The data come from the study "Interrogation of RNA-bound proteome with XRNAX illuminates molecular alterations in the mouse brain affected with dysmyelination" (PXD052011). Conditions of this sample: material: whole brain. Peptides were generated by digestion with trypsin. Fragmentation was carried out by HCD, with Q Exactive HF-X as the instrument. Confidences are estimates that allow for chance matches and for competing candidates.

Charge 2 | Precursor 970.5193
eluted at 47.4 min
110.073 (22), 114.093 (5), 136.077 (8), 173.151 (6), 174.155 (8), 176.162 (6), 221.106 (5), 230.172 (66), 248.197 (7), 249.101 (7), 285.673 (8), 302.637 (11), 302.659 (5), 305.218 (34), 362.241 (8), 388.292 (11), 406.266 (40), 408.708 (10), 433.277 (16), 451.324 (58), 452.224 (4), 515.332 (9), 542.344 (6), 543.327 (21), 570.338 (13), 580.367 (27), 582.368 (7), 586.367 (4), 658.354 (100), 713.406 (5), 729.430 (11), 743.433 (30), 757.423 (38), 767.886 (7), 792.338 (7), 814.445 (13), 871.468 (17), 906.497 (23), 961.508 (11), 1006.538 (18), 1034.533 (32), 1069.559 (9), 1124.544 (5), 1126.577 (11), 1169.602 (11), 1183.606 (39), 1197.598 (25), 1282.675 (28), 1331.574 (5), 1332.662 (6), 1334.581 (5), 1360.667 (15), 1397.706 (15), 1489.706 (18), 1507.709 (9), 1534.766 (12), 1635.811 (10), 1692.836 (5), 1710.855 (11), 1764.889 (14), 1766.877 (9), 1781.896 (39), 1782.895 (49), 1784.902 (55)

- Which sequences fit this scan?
  (tmtpro)-THDVGGYYYEK(tmtpro) - 99%

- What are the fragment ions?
  110.073: imm(H)
136.077: imm(Y)
305.218: tag ion
406.266: b1
451.324: y1
515.332: a2
543.327: b2
580.367: y2
658.354: b3
729.430: a4
743.433: y3
757.423: b4
767.886: y10^2
814.445: b5
871.468: b6
906.497: y4
961.508: p-H2O^2
1006.538: a7
1034.533: b7
1069.559: y5
1126.577: y6
1169.602: a8
1183.606: y7
1197.598: b8
1282.675: y8
1332.662: a9
1360.667: b9
1397.706: y9
1489.706: b10
1534.766: y10

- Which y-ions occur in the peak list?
  y1, y2, y3, y4, y5, y6, y7, y8, y9 and y10.

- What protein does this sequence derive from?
  Microtubule-associated protein 1B (Map1b, P14873), residues 1894 to 1904.

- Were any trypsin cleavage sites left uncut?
  Missed sites: 0.